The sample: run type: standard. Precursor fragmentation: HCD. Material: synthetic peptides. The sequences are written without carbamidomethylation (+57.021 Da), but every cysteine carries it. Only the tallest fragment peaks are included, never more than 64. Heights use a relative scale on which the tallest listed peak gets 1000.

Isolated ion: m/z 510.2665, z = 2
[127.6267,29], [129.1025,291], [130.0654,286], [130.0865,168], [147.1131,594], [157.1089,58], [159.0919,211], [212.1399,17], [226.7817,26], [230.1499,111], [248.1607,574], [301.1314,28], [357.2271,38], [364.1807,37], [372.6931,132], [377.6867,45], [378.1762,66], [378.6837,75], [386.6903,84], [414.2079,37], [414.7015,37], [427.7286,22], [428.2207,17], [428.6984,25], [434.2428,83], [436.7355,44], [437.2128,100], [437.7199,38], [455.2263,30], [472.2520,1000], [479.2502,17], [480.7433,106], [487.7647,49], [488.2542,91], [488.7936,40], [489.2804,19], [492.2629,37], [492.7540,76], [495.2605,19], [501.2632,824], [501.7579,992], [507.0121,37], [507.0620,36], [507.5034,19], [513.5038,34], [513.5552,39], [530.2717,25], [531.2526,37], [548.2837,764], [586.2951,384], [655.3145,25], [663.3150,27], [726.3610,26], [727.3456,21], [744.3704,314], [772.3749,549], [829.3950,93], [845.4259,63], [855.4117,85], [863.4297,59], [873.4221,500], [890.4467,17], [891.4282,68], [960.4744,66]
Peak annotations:
y1: 147.1131
y2: 248.1607
y3: 434.2428
y4: 548.2837
y5: 663.3150
y7: 863.4297
b3: 357.2271
b4: 472.2520
b5: 586.2951
b6: 772.3749
b6++: 386.6903
b7: 873.4221
b7++: 437.2128
y1-H2O: 129.1025
y1-NH3: 130.0865
y2-H2O: 230.1499
y4-H2O: 530.2717
y4-NH3: 531.2526
b4-NH3: 455.2263
b6-H2O++: 377.6867
b6-NH3++: 378.1762
b7-H2O: 855.4117
b7-NH3++: 428.6984
a7: 845.4259
prec-H2O++: 501.2632
prec-NH3++: 501.7579
NW internal: 301.1314
Imm-W: 159.0919
Peptide call: RSIDNWTK (prob. 99%)
PTMs: none
Molecular formula: C44H70N14O14
Precursor error: -1.1 ppm
Matched intensity: 79%
Bond coverage: 6 of 7